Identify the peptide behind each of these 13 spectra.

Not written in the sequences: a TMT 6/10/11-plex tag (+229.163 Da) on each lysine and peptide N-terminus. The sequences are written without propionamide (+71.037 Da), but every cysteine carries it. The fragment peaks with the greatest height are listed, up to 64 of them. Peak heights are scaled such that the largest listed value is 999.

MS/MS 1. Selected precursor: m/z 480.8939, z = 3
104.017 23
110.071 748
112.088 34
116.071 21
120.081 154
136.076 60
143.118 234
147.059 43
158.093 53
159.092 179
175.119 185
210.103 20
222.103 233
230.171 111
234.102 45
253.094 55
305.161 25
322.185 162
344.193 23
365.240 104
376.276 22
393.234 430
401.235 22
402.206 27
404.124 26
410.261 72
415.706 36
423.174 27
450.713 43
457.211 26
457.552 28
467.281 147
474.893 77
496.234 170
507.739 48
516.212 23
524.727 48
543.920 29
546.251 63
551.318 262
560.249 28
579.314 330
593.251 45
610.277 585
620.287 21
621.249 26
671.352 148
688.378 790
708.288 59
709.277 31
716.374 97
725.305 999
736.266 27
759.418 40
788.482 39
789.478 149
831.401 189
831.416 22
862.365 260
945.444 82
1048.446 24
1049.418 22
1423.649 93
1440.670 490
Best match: YWHDNCFR [confident, 99%]
Elemental formula: C63[13C]4H90N17[15N]O16S | Theoretical neutral mass: 1439.6607 Da | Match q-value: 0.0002 | From protein: Four and a half LIM domains protein 1 (Fhl1, P97447) | Observed mass: 1439.660 Da
Identified fragments:
m/z 175.12: y(1)
m/z 322.19: y(2)
m/z 496.23: y(3)
m/z 610.28: y(4)
m/z 725.31: y(5)
m/z 862.37: y(6)
m/z 1048.45: y(7)
m/z 524.73: y(7) 2+
m/z 393.23: b(1)
m/z 579.31: b(2)
m/z 716.37: b(3)
m/z 831.40: b(4)
m/z 945.44: b(5)
m/z 560.25: b(6) 2+
m/z 158.09: y(1)-NH3
m/z 305.16: y(2)-NH3
m/z 593.25: y(4)-NH3
m/z 423.17: y(6)-NH3 2+
m/z 516.21: y(7)-NH3 2+
m/z 365.24: a(1)
m/z 551.32: a(2)
m/z 688.38: a(3)
m/z 474.89: precursor-H2O 3+
m/z 1440.67: precursor
m/z 253.09: internal HD
m/z 404.12: internal DNC
m/z 110.07: imm(H)
m/z 112.09: imm(R-NH3)
m/z 120.08: imm(F)
m/z 136.08: imm(Y)
m/z 159.09: imm(W)
m/z 230.17: intact tag

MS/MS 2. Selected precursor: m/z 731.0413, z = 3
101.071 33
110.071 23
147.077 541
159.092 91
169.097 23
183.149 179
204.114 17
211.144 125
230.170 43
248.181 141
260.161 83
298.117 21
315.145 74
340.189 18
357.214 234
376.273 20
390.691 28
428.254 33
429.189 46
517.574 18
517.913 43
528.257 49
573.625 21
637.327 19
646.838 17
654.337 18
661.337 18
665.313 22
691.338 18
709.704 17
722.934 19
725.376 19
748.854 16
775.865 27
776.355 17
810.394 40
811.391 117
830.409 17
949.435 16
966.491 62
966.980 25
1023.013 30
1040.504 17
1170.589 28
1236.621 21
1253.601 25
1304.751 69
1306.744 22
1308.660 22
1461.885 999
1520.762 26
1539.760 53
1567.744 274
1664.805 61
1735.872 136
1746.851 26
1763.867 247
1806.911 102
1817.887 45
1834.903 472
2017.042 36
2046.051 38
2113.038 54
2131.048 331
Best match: WQNVHFHCSGAPVAPLQ [probable, 90%]
Elemental formula: C97[13C]4H148N27[15N]O25S | Theoretical neutral mass: 2190.0996 Da | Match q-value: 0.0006 | From protein: Calcium/calmodulin-dependent protein kinase type II subunit beta (Camk2b, P28652) | Observed mass: 2190.102 Da
Identified fragments:
m/z 147.08: y(1)
m/z 260.16: y(2)
m/z 357.21: y(3)
m/z 428.25: y(4)
m/z 748.85: b(10) 2+
m/z 1567.74: b(11)
m/z 1664.81: b(12)
m/z 1763.87: b(13)
m/z 1834.90: b(14)
m/z 340.19: y(3)-NH3
m/z 775.87: b(11)-NH3 2+
m/z 1746.85: b(13)-NH3
m/z 1817.89: b(14)-NH3
m/z 1735.87: a(13)
m/z 1806.91: a(14)
m/z 169.10: internal AP
m/z 183.15: internal PL-CO
m/z 211.14: internal PL
m/z 101.07: imm(Q)
m/z 110.07: imm(H)
m/z 159.09: imm(W)
m/z 230.17: intact tag

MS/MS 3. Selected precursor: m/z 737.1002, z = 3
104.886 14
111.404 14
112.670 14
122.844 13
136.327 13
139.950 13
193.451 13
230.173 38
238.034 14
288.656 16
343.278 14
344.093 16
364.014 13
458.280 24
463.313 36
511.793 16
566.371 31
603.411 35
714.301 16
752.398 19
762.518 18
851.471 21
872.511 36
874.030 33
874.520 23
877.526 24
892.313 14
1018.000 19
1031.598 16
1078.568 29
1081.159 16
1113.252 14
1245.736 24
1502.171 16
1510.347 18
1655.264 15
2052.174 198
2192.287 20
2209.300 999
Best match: LDMYVLNPVKDSK [probable, 90%]
Elemental formula: C92[13C]12H172N19[15N]3O27S | Theoretical neutral mass: 2208.2797 Da | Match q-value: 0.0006 | From protein: Microtubule-associated protein 1A (Map1a, Q9QYR6) | Observed mass: 2208.279 Da
Identified fragments:
m/z 463.31: y(2)
m/z 566.37: y(6) 2+
m/z 1245.74: y(7)
m/z 458.28: b(2)
m/z 752.40: b(4)
m/z 1078.57: b(7)
m/z 2209.30: precursor
m/z 230.17: intact tag

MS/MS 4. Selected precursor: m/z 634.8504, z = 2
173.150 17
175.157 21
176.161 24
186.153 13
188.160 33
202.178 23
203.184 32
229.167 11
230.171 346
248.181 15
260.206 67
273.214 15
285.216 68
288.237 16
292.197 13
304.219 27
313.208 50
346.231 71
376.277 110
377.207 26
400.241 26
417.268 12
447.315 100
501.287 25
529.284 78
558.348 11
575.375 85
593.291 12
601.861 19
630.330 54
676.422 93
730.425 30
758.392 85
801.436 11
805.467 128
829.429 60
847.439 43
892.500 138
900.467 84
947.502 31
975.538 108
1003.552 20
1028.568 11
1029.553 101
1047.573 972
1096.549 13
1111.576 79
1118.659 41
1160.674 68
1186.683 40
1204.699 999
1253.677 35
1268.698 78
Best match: M(ox)SETQAK [confident, 99%]
Elemental formula: C47[13C]8H95N11[15N]2O18S | Theoretical neutral mass: 1267.6848 Da | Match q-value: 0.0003 | From protein: Breast carcinoma-amplified sequence 1 homolog (Bcas1, Q80YN3) | Observed mass: 1267.686 Da
Identified fragments:
m/z 376.28: y(1)
m/z 447.32: y(2)
m/z 575.38: y(3)
m/z 676.42: y(4)
m/z 805.47: y(5)
m/z 892.50: y(6)
m/z 377.21: b(1)
m/z 558.35: y(3)-NH3
m/z 400.24: b(2)-CH4SO
m/z 529.28: b(3)-CH4SO
m/z 630.33: b(4)-CH4SO
m/z 758.39: b(5)-CH4SO
m/z 829.43: b(6)-CH4SO
m/z 1268.70: precursor
m/z 230.17: intact tag

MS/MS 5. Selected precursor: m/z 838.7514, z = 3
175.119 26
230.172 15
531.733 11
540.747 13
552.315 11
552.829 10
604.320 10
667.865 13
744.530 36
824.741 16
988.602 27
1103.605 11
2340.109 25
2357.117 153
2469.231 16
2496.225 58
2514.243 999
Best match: GSTESCNTTTEDEDLKVR [probable, 90%]
Elemental formula: C96[13C]8H174N26[15N]2O41S | Theoretical neutral mass: 2513.2321 Da | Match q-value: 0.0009 | From protein: Calcium/calmodulin-dependent protein kinase type II subunit gamma (Camk2g, Q923T9) | Observed mass: 2513.232 Da
Identified fragments:
m/z 175.12: y(1)
m/z 744.53: y(4)
m/z 988.60: y(6)
m/z 1103.61: y(7)
m/z 552.32: y(7) 2+
m/z 604.32: b(4)
m/z 2340.11: b(17)
m/z 2514.24: precursor
m/z 230.17: intact tag

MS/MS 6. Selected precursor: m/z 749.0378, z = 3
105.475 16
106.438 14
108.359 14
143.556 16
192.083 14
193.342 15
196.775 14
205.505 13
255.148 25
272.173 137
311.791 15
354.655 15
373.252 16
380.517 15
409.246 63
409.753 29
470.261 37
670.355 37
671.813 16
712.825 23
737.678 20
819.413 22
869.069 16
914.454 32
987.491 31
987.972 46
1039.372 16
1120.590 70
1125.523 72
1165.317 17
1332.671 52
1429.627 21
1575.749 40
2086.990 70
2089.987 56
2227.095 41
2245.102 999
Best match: DKDSSEPDENPATEPR [probable, 90%]
Elemental formula: C87[13C]8H151N23[15N]2O37 | Theoretical neutral mass: 2244.0912 Da | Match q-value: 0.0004 | From protein: Hepatic and glial cell adhesion molecule (Hepacam, Q640R3) | Observed mass: 2244.092 Da
Identified fragments:
m/z 272.17: y(2)
m/z 670.36: y(6)
m/z 1125.52: y(10)
m/z 409.25: b(3) 2+
m/z 1120.59: b(6)
m/z 1332.67: b(8)
m/z 1575.75: b(10)
m/z 255.15: y(2)-NH3
m/z 2245.10: precursor

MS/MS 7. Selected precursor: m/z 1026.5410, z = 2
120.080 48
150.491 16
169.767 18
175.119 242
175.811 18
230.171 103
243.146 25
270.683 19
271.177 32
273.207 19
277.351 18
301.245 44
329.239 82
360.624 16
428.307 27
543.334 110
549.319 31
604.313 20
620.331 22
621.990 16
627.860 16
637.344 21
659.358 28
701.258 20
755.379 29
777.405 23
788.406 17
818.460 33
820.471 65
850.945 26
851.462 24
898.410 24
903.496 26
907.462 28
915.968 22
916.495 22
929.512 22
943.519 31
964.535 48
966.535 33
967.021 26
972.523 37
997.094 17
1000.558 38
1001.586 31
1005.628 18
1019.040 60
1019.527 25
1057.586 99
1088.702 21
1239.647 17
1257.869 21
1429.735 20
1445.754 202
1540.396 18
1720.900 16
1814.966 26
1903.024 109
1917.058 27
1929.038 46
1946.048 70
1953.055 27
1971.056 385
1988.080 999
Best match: VVDEREQM(ox)AISGGFIR [probable, 90%]
Elemental formula: C85[13C]4H147N24[15N]O28S | Theoretical neutral mass: 2051.0673 Da | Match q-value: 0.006 | From protein: Synaptosomal-associated protein 25 (Snap25, P60879) | Observed mass: 2051.067 Da
Identified fragments:
m/z 175.12: y(1)
m/z 549.32: y(5)
m/z 820.47: y(8)
m/z 755.38: y(13) 2+
m/z 329.24: b(1)
m/z 428.31: b(2)
m/z 543.33: b(3)
m/z 271.18: y(2)-NH3
m/z 1445.75: y(13)-CH4SO
m/z 301.25: a(1)
m/z 120.08: imm(F)
m/z 230.17: intact tag

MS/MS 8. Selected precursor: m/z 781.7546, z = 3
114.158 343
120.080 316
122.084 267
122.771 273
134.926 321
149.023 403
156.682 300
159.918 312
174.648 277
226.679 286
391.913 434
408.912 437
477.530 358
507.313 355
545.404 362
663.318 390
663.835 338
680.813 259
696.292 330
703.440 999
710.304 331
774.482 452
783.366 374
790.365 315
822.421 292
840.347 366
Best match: AGFSETFLNEMIAPVMK [probable, 90%]
Elemental formula: C101[13C]8H173N21[15N]2O29S2 | Theoretical neutral mass: 2342.2420 Da | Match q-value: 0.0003 | From protein: Prenylcysteine oxidase 1 (Pcyox1, Q9CQF9) | Observed mass: 2342.242 Da
Identified fragments:
m/z 507.31: y(2)
m/z 703.44: y(4)
m/z 774.48: y(5)
m/z 822.42: b(6)
m/z 120.08: imm(F)

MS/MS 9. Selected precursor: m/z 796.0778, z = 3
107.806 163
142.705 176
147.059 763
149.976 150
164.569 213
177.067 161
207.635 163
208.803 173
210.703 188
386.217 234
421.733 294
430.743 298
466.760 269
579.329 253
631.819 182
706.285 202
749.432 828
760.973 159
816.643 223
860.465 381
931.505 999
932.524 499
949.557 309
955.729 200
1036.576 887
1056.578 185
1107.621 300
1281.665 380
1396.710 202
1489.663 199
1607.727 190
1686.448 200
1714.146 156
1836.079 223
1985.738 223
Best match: SNVASTAACSSASSLGLGLAYR [probable, 90%]
Elemental formula: C97[13C]4H169N28[15N]O35S | Theoretical neutral mass: 2385.2161 Da | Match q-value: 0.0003 | From protein: Alpha-internexin (Ina, P46660) | Observed mass: 2385.212 Da
Identified fragments:
m/z 579.33: y(5)
m/z 749.43: y(7)
m/z 949.56: y(9)
m/z 1036.58: y(10)
m/z 1107.62: y(11)
m/z 1281.67: y(13)
m/z 860.47: b(7)
m/z 931.51: b(8)
m/z 932.52: y(9)-NH3
m/z 466.76: y(9)-NH3 2+

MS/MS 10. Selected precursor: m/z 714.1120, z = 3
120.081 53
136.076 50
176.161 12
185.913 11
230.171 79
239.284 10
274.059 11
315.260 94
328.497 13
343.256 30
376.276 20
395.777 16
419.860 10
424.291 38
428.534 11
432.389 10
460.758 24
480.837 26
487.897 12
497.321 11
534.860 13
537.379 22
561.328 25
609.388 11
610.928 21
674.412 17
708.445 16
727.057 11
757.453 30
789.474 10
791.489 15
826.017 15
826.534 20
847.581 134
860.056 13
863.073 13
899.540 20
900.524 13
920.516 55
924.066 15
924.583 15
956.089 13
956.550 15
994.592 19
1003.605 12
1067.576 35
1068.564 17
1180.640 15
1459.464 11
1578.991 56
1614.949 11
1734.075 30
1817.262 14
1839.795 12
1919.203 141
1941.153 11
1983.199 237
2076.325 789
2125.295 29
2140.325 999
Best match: IM(ox)APVYFILGGKK [confident, 99%]
Elemental formula: C94[13C]12H173N18[15N]3O22S | Theoretical neutral mass: 2139.3098 Da | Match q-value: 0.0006 | From protein: Acid ceramidase (Asah1, Q9WV54) | Observed mass: 2139.314 Da
Identified fragments:
m/z 376.28: y(1)
m/z 395.78: y(3) 2+
m/z 847.58: y(4)
m/z 424.29: y(4) 2+
m/z 480.84: y(5) 2+
m/z 537.38: y(6) 2+
m/z 826.02: y(11) 2+
m/z 899.54: y(12) 2+
m/z 343.26: b(1)
m/z 561.33: b(3)
m/z 757.45: b(5)
m/z 920.52: b(6)
m/z 1067.58: b(7)
m/z 1734.08: y(12)-CH4SO
m/z 315.26: a(1)
m/z 708.45: precursor-NH3 3+
m/z 2140.33: precursor
m/z 120.08: imm(F)
m/z 136.08: imm(Y)
m/z 230.17: intact tag

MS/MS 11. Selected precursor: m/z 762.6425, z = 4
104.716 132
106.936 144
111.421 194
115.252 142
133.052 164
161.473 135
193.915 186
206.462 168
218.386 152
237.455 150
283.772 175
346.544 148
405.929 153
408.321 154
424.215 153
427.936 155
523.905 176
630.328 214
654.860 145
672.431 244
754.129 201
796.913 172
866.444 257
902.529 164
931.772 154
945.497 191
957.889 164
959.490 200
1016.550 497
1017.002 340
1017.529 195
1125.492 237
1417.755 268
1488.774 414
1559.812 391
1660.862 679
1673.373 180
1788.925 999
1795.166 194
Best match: LSLESEGANEGATAAPELSALEEAFRR [probable, 90%]
Elemental formula: C127[13C]4H212N35[15N]O47 | Theoretical neutral mass: 3046.5410 Da | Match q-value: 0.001 | From protein: Tubulin polymerization-promoting protein (Tppp, Q7TQD2) | Observed mass: 3046.541 Da
Identified fragments:
m/z 1417.76: y(12)
m/z 1488.77: y(13)
m/z 1559.81: y(14)
m/z 1660.86: y(15)
m/z 866.44: y(16) 2+
m/z 1788.93: y(17)
m/z 959.49: y(18) 2+
m/z 945.50: b(7)
m/z 1016.55: b(8)

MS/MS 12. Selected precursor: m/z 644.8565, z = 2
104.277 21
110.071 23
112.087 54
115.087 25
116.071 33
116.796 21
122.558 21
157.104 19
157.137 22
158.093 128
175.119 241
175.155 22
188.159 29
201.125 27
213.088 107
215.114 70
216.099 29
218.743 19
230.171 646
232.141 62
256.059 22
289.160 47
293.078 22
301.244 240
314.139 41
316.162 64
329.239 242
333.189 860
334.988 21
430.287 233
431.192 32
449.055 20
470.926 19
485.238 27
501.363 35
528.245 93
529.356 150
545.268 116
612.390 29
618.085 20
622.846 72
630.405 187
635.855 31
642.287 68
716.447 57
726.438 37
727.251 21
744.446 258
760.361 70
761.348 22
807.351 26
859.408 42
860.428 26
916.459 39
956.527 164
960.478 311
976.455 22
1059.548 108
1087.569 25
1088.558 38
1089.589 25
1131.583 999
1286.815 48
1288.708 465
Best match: VTVTNPDTGR [confident, 99%]
Elemental formula: C51[13C]4H94N15[15N]O19 | Theoretical neutral mass: 1287.6986 Da | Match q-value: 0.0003 | From protein: Contactin-1 (Cntn1, P12960) | Observed mass: 1287.698 Da
Identified fragments:
m/z 175.12: y(1)
m/z 232.14: y(2)
m/z 333.19: y(3)
m/z 545.27: y(5)
m/z 760.36: y(7)
m/z 960.48: y(9)
m/z 329.24: b(1)
m/z 430.29: b(2)
m/z 529.36: b(3)
m/z 630.41: b(4)
m/z 744.45: b(5)
m/z 956.53: b(7)
m/z 158.09: y(1)-NH3
m/z 215.11: y(2)-NH3
m/z 316.16: y(3)-NH3
m/z 431.19: y(4)-NH3
m/z 528.25: y(5)-NH3
m/z 642.29: y(6)-NH3
m/z 612.39: b(4)-H2O
m/z 726.44: b(5)-H2O
m/z 301.24: a(1)
m/z 501.36: a(3)
m/z 635.86: precursor-H2O 2+
m/z 1288.71: precursor
m/z 201.13: internal TV
m/z 213.09: internal PD
m/z 216.10: internal TN
m/z 112.09: imm(R-NH3)
m/z 230.17: intact tag

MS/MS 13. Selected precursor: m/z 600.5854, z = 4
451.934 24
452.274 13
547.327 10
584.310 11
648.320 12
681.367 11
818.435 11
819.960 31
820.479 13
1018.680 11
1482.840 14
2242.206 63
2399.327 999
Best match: AMDTLGVEYGDKERK [probable, 90%]
Elemental formula: C96[13C]12H178N23[15N]3O32S | Theoretical neutral mass: 2398.3135 Da | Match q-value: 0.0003 | From protein: Guanine nucleotide-binding protein G(o) subunit alpha (Gnao1, P18872) | Observed mass: 2398.312 Da
Identified fragments:
m/z 1018.68: y(4)
m/z 451.93: y(7) 3+
m/z 1482.84: y(8)
m/z 819.96: y(10) 2+
m/z 648.32: b(4)
m/z 818.44: b(6)
m/z 2399.33: precursor

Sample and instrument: Taxon: Mus musculus. The digestion used trypsin. The mass spectrometer used for acquisition was LTQ Orbitrap Velos. Fragment m/z values are singly charged equivalents where a charge could be assigned, and as recorded otherwise.